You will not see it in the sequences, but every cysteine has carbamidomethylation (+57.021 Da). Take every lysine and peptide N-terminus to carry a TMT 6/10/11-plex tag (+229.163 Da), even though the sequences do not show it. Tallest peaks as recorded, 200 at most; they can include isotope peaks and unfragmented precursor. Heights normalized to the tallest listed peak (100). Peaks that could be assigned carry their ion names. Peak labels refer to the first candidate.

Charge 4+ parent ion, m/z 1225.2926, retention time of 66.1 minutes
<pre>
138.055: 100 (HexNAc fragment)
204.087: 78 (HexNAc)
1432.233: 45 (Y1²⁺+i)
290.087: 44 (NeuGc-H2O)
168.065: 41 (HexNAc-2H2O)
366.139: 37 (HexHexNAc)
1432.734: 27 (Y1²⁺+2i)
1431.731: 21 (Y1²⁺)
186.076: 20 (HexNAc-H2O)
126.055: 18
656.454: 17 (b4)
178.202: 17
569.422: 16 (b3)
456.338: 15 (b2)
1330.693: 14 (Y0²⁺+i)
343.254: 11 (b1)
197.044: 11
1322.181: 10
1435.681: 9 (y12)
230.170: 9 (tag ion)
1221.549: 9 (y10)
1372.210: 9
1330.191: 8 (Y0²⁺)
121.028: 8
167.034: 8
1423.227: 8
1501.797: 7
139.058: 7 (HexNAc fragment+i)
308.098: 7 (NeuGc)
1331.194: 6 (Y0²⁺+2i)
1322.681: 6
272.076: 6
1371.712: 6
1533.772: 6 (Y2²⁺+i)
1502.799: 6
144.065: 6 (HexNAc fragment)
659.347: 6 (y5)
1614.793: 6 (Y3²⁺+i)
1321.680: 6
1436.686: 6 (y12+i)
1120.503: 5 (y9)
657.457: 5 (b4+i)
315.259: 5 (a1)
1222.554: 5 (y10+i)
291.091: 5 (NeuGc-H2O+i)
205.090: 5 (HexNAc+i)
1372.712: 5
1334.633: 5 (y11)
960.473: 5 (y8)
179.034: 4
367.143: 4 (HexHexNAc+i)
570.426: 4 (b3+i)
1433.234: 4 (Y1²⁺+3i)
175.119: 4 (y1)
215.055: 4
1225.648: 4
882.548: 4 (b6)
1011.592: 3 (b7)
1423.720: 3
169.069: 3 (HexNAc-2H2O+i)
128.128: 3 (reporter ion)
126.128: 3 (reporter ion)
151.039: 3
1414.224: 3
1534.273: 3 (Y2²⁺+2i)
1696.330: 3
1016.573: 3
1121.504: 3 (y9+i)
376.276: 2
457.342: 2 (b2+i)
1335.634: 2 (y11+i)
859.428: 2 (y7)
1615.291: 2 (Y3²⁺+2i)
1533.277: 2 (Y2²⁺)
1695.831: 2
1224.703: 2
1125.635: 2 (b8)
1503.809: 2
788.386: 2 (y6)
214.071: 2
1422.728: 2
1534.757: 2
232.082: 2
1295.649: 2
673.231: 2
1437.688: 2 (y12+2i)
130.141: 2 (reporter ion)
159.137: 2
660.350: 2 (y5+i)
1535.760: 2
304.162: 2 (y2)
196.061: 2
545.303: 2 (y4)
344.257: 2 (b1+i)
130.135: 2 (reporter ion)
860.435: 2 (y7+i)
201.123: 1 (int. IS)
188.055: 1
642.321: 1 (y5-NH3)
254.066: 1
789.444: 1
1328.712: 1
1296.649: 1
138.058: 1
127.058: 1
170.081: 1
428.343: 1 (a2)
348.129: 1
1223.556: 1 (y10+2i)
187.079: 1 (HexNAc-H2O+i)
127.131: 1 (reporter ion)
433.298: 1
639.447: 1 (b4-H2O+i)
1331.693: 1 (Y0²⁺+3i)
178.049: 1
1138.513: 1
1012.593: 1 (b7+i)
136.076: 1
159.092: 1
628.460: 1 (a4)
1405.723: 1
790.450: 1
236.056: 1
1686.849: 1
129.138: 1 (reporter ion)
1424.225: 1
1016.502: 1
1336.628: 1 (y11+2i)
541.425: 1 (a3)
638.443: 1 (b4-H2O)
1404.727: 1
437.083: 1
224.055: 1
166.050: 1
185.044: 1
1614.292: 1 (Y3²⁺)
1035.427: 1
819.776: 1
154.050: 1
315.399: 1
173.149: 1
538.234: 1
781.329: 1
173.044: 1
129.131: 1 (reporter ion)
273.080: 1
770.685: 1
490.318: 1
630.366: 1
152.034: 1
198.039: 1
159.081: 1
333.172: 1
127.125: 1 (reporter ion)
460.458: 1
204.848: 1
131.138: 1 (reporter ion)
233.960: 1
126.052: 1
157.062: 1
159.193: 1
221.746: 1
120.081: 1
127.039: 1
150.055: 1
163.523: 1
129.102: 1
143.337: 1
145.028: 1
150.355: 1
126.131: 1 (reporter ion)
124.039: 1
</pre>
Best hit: IIISPEEN[Glycan:HexNAc4Hex5NeuGc2]VTLTCTAENQLER with an M+2 precursor
Reliability: 90%
Modified residues: an N-glycan of composition HexNAc4Hex5NeuGc2 on N8; Molecular formula: C194[13C]4H328N35[15N]O103S; Calculated mass: 4895.1360 Da; Backbone bonds with an ion: 18 of 20; Protein: CD166 antigen (Alcam, Q61490); Neutral mass: 4897.141 Da (M+2 peak); Residues whose order the peaks leave open: P5-E6, Q18-L19

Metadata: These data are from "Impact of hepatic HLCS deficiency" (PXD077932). Sample: Mus musculus. Sample details: run type: fraction series; material: liver; genotype: Hlcs floxed; time: 24 h fasted; tmt mix: eGFP-injected control and iCre-injected Hlcs liver knockout; fraction: 18. Proteins were digested with trypsin. MS/MS on Orbitrap Fusion Lumos, fragmentation by HCD.